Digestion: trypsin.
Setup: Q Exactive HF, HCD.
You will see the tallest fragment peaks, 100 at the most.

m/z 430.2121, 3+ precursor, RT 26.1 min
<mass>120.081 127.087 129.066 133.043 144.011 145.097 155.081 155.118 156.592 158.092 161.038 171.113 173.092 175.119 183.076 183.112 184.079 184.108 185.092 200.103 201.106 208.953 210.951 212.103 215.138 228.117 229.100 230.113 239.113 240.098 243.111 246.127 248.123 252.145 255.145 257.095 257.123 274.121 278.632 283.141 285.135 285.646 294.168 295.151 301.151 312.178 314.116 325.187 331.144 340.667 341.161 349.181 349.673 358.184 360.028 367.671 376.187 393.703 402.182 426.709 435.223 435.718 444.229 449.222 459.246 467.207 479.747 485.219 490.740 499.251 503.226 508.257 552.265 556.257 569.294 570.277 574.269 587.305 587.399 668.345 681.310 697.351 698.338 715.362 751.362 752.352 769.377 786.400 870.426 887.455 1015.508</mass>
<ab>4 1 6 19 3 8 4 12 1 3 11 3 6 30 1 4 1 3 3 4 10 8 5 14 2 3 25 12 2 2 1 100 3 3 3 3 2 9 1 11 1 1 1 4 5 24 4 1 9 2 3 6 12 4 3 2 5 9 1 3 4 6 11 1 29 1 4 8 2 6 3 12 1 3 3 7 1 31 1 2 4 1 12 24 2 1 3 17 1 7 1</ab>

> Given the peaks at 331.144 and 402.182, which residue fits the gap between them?
The spacing of 71.038 matches alanine (A), whose residue mass is 71.037.

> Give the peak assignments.
  175.119 y1
  312.178 y2
  156.592 y2^2+
  459.246 y3
  587.305 y4
  715.362 y5
  358.184 y5^2+
  786.400 y6
  393.703 y6^2+
  887.455 y7
  444.229 y7^2+
  479.747 y8^2+
  1015.508 y9
  508.257 y9^2+
  274.121 b2
  331.144 b3
  402.182 b4
  503.226 b5
  574.269 b6
  158.092 y1-17
  294.168 y2-18
  295.151 y2-17
  569.294 y4-18
  570.277 y4-17
  285.646 y4-17^2+
  698.338 y5-17
  349.673 y5-17^2+
  769.377 y6-17
  870.426 y7-17
  435.223 y7-18^2+
  435.718 y7-17^2+
  499.251 y9-18^2+
  485.219 b5-18
  556.257 b6-18
  133.043 a1
  246.127 a2
  129.066 internal-GA
  145.097 internal-AT-28
  155.081 internal-AT-18
  171.113 internal-LG
  173.092 internal-AT
  200.103 internal-AQ
  212.103 internal-GAT-18
  230.113 internal-GAT
  257.123 internal-QQ
  283.141 internal-TAQ-18
  285.135 internal-FH
  301.151 internal-TAQ
  120.081 F immonium

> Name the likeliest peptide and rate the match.
C[Carbamidomethyl]LGATAQQFHR
P(correct): 0.99
Next best: none in contention

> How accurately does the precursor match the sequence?
Since the calculated m/z is 430.2120, the error works out to +0.2 ppm.